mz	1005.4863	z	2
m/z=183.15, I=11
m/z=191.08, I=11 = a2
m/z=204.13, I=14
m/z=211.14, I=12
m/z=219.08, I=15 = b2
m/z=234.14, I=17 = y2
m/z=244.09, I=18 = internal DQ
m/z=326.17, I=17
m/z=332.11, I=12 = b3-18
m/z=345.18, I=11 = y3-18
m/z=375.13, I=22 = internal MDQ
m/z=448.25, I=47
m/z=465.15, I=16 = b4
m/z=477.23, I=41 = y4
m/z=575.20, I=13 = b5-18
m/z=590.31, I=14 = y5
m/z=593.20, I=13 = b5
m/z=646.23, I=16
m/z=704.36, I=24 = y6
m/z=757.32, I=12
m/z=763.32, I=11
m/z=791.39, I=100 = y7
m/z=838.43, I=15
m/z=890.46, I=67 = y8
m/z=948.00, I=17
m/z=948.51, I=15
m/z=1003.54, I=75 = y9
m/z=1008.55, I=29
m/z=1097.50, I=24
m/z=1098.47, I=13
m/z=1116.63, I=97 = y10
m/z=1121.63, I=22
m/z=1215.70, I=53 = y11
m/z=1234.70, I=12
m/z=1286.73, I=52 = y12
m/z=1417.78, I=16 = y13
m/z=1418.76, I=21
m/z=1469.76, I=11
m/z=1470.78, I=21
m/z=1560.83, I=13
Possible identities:
1. MSMDQMAVLLVSNINESK (prob. 99%)
Error: -2.5 ppm; Bond coverage: 13 of 17; Taxon: Homo sapiens; Residues whose order the peaks leave open: M1-S2, M3-D4, N15-E16, S17-K18

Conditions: The sample originates from Homo sapiens. The digesting enzyme was trypsin. Fragmentation used: HCD.